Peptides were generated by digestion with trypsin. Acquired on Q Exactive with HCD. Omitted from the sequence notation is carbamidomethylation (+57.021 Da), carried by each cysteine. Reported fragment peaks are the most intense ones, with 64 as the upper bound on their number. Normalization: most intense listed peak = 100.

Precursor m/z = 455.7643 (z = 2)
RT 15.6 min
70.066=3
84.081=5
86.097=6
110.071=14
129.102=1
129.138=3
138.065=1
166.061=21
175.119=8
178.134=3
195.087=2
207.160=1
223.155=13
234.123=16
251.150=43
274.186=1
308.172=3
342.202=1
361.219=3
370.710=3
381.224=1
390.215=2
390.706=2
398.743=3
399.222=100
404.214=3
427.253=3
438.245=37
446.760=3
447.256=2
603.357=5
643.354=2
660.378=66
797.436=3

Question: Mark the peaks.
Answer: 175.119 -> y(1) +R; 274.186 -> y(2) +V; 361.219 -> y(3) +S; 603.357 -> y(4) +K(gg); 660.378 -> y(5) +G; 797.436 -> y(6) +H; 399.222 -> y(6)^2; 251.150 -> b(2) +LH; 308.172 -> b(3) +G; 643.354 -> y(5)-NH3; 390.215 -> y(6)-H2O^2; 390.706 -> y(6)-NH3^2; 223.155 -> a(2); 446.760 -> prec-H2O^2; 195.087 -> int. HG; 86.097 -> imm L/I; 110.071 -> imm H

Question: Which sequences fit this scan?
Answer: LHGK(gg)SVR
Conf.: confident, 99%
Close rivals: -

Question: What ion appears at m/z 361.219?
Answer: Peak m/z 361.219 -> y(3): the last 3 residues (SVR), charge 1+.

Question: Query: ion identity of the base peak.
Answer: Identity of m/z 399.222: y(6)^2 - the last 6 residues (HGKSVR), charge 2+.